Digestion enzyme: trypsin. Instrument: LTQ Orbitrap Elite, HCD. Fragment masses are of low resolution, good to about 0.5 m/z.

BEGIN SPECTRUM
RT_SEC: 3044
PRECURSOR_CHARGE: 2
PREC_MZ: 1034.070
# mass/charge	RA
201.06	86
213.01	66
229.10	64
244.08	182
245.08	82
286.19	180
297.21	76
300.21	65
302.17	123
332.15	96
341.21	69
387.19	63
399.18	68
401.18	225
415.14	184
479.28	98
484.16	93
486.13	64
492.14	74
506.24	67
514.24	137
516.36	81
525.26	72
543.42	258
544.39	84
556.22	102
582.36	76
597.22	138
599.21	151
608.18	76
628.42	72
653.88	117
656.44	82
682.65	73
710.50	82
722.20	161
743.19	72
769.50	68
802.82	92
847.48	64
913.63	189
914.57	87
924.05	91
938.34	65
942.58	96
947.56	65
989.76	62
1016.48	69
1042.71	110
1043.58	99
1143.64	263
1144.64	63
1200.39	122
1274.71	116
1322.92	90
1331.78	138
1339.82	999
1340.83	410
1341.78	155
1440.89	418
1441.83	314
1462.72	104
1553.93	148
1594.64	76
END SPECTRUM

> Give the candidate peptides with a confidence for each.
IDGEVITPSLEGSILPGITR
Reliability: firm

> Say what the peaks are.
201.06	a(2)
229.10	b(2)
286.19	b(3)
387.19	a(4)
415.14	b(4)
514.24	b(5)
525.26	y(5)-H2O
543.42	y(5)
544.39	y(5) M+1
656.44	y(6)
710.50	b(7)-H2O
769.50	y(7)
913.63	y(9)
914.57	y(9) M+1
1042.71	y(10)
1339.82	y(13)
1340.83	y(13) M+1
1440.89	y(14)
1441.83	y(14) M+1
1553.93	y(15)

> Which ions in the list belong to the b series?
b2, b3, b4 and b5.

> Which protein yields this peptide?
Branched-chain-amino-acid aminotransferase (Ccel_1877, B8I382, Ruminiclostridium cellulolyticum), residues 242 to 261.

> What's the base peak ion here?
Identity of m/z 1339.82: y(13) - the last 13 residues (PSLEGSILPGITR), charge 1+.

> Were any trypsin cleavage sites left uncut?
No missed cleavages.